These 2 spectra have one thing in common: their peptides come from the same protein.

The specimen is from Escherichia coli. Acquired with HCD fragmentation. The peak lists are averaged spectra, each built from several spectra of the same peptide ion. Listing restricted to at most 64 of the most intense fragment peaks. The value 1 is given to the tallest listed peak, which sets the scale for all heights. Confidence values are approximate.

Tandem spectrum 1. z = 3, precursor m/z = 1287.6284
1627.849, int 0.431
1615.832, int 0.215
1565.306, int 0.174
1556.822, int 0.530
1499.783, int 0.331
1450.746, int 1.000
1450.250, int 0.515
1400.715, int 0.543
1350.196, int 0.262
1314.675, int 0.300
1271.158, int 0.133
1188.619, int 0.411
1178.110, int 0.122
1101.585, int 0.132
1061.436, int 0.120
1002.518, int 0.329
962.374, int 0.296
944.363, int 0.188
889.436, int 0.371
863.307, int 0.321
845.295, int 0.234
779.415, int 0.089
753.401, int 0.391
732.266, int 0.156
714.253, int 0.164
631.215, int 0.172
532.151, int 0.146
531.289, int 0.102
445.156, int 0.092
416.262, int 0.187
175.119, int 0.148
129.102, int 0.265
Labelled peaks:
mz,ion
175.119,y(1)
416.262,y(3)
531.289,y(4)
889.436,y(7)
1002.518,y(8)
1101.585,y(9)
1188.619,y(10)
1556.822,y(14)
1627.849,y(15)
1178.110,y(21) 2+
1271.158,y(23) 2+
1314.675,y(24) 2+
1350.196,y(25) 2+
1400.715,y(26) 2+
1450.250,y(27) 2+
1499.783,y(28) 2+
1565.306,y(29) 2+
1615.832,y(30) 2+
445.156,b(4)
631.215,b(6)
732.266,b(7)
863.307,b(8)
962.374,b(9)
1061.436,b(10)
714.253,b(7)-H2O
845.295,b(8)-H2O
944.363,b(9)-H2O
1450.746,y(27) 2+ 13C
Possible sequences:
  VDDDGETMVVTASSVEQNLKDAPASISVITQEDLQR [0.99]

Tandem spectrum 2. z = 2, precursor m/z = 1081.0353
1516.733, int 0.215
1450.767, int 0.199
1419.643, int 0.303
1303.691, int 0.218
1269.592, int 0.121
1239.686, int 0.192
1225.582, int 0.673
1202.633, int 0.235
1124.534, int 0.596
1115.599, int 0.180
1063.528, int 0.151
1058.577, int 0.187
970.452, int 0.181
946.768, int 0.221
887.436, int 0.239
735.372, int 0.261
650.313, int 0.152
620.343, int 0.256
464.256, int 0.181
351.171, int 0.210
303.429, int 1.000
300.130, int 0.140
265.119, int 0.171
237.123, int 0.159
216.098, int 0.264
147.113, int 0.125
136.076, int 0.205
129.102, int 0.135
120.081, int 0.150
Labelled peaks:
mz,ion
147.113,y(1)
351.171,y(3)
464.256,y(4)
620.343,y(6)
735.372,y(7)
1058.577,y(10)
1115.599,y(11)
1202.633,y(12)
1303.691,y(13)
1450.767,y(14)
265.119,b(2)
129.102,y(1)-H2O
1239.686,y(13)-CH4SO
237.123,a(2)
300.130,internal NGQ
120.081,imm. F
136.076,imm. Y
Possible sequences:
  TYNGQFFTSGPLIDGVLGM[Oxidation]K [0.99]

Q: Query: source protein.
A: Colicin I receptor (cirA, P17315).

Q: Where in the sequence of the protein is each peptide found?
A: VDDDGETMVVTASSVEQNLKDAPASISVITQEDLQR (26-61), TYNGQFFTSGPLIDGVLGMK (183-202).

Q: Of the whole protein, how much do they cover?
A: 8% of the sequence (56 out of 663 residues).